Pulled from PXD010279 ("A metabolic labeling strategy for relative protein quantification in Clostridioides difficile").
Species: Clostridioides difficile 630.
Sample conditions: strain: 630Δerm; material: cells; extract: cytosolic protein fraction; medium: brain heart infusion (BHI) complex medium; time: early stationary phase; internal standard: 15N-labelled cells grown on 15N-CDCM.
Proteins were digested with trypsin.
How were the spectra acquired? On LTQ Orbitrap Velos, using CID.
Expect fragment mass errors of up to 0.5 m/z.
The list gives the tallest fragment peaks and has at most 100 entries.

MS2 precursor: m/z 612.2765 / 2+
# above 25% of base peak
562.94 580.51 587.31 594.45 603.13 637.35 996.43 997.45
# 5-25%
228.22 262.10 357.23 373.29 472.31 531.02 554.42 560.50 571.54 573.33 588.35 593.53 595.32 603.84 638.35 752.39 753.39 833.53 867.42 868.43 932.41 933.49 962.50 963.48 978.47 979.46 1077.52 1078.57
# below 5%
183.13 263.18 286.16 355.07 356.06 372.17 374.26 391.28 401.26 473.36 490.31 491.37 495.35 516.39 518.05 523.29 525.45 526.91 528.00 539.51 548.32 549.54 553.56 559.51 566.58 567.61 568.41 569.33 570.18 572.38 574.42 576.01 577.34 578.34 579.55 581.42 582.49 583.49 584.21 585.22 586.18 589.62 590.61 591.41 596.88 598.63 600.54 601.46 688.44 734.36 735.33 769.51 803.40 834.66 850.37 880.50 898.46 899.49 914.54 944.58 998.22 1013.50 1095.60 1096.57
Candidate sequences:
- VKEDDM(ox)VEDK (99%)
Modified residues: oxidation on M6; Molecular formula: C49H82N12O22S; Calculated mass: 1222.5387 Da; Precursor mass error: -0.2 ppm; Bond coverage: 9 of 9; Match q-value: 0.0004; Protein: Pyruvate carboxylase (pycA, Q18CA4); Position in protein: 1127-1136; Organism: Clostridioides difficile; Observed mass: 1222.538 Da
Ions assigned: {"y2": 262.10, "y3": 391.28, "y4": 490.31, "y5": 637.35, "y6": 752.39, "y7": 867.42, "y8": 996.43, "y9^2": 562.94, "b2": 228.22, "b3": 357.23, "b4": 472.31, "b5": 587.31, "b7": 833.53, "b8": 962.50, "b9": 1077.52, "y3-H2O": 373.29, "y6-NH3": 735.33, "y8-H2O": 978.47, "prec-H2O^2": 603.13, "b5 iso1": 588.35, "y5 iso1": 638.35, "y6 iso1": 753.39, "b7 iso1": 834.66, "y7 iso1": 868.43, "b8 iso1": 963.48, "y8 iso1": 997.45, "b9 iso1": 1078.57}